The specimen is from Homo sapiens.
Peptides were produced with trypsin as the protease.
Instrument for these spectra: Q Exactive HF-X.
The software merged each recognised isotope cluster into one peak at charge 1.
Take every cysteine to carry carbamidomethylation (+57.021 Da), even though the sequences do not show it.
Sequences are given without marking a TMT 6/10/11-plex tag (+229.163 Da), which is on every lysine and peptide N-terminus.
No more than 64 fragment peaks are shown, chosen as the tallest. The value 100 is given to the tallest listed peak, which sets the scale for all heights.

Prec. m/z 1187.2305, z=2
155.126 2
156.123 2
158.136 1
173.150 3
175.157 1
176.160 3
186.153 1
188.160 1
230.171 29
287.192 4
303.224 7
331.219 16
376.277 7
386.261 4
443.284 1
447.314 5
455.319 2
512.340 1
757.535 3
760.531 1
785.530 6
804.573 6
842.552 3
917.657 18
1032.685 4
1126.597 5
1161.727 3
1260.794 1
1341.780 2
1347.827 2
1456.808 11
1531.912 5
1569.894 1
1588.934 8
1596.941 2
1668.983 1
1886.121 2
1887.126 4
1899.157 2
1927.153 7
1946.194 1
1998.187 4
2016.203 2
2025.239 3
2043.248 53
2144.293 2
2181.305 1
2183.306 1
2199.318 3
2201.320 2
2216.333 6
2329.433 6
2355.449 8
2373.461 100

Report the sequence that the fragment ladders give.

From precursor m/z 1187.2305 and charge 2+, the neutral mass comes to 2372.446 Da.

y ladder, starting at 19.018 for water plus a proton, read from the C-terminus:
y1 376.277: +357.259 = K(+229.16)
y2 447.314: +71.037 = A
y3 804.573: +357.259 = K(+229.16)
y4 917.657: +113.084 = L/I
y5 1032.685: +115.028 = D
y6 1161.727: +129.042 = E
y7 1260.794: +99.067 = V
y8 1347.827: +87.033 = S
y10 1531.912: +184.085 = a gap that may be P + S (this step gives no order)
y11 1588.934: +57.022 = G
y12 1946.194: +357.260 = K(+229.16)
y13 2043.248: +97.054 = P
Remaining mass between the last y ion and MH+: 330.21 = T with the terminal +229.16

Stepping through the b ions from the N-terminus, beginning from a proton (1.007):
b1 331.219: +330.212 = T with the terminal +229.16
b3 785.530: +454.311 = a gap that may be K(+229.16) + P (this step gives no order)
b4 842.552: +57.022 = G
b(n) 1341.780: +499.228 = unidentified residues
b(n) 1456.808: +115.028 = D
b(n) 1569.894: +113.086 = L/I
b(n) 1927.153: +357.259 = K(+229.16)
b(n) 1998.187: +71.034 = A
How far from the last b ion to MH+ minus water? 357.26 = K(+229.16)

Result: TPKG[gap 184.085]SVEDLKAK, incomplete where a mass is shown. Read L as L or I.

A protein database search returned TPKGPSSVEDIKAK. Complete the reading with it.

Gap 184.085 -> PS (184.085)
The peptide's calculated mass is 2372.445 Da.

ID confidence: 0.99
Assigned peaks:
ion	m/z
y1	376.277
y2	447.314
y3	804.573
y4	917.657
y5	1032.685
y6	1161.727
y7	1260.794
y8	1347.827
y10	1531.912
y11	1588.934
y12	1946.194
y13	2043.248
b1	331.219
b3	785.530
b4	842.552
b9	1341.780
b10	1456.808
b11	1569.894
b12	1927.153
b13	1998.187
y13-H2O	2025.239
a1	303.224
a3	757.535
a12	1899.157
precursor	2373.461
int(PK)	455.319
int(PKG)	512.340
whole tag	230.171